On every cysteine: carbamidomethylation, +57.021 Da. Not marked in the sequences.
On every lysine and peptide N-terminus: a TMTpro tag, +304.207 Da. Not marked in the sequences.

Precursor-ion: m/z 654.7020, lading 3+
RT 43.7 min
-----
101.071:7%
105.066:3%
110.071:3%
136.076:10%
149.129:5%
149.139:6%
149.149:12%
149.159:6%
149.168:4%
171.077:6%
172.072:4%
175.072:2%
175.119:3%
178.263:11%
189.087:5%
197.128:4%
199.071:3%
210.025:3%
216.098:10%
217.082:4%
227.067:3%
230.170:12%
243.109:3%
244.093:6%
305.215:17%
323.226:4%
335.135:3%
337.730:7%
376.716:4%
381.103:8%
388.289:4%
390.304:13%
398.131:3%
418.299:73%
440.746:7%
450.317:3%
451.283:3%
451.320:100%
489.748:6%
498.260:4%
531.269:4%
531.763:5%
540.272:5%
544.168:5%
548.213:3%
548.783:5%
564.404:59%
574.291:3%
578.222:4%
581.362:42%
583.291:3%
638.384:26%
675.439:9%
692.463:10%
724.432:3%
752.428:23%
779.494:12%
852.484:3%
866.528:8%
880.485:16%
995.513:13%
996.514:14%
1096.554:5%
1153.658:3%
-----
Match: IYGNQDTSSQLK (secure, 99%)
Elemental formula: C73[13C]14H142N18[15N]4O28; Monoisotopic mass: 1961.0715 Da; Backbone bonds with an ion: 11 of 11; Protein's organism: Mus musculus; Observed mass: 1961.084 Da; Stretches of unproven order: none
What each peak is:
mz,ion
101.071,Imm-Q
136.076,Imm-Y
171.077,internal TS-H2O
172.072,internal GN
175.072,internal SS
189.087,internal TS
199.071,internal DT-H2O
216.098,internal SQ
217.082,internal DT
243.109,internal NQ
244.093,internal QD
305.215,intact tag
335.135,internal YGN
390.304,a1
418.299,b1
451.320,y1
564.404,y2
581.362,b2
638.384,b3
675.439,y3-NH3
692.463,y3
724.432,a4
752.428,b4
779.494,y4
866.528,y5
880.485,b5
995.513,b6
996.514,b6 isotope
1096.554,b7

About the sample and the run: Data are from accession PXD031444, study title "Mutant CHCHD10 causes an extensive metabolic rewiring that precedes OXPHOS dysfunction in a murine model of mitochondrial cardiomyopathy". In terms of species, the sample is from Mus musculus. Sample details: material: heart. Enzyme: trypsin. Spectra were recorded on Orbitrap Fusion Lumos using HCD fragmentation.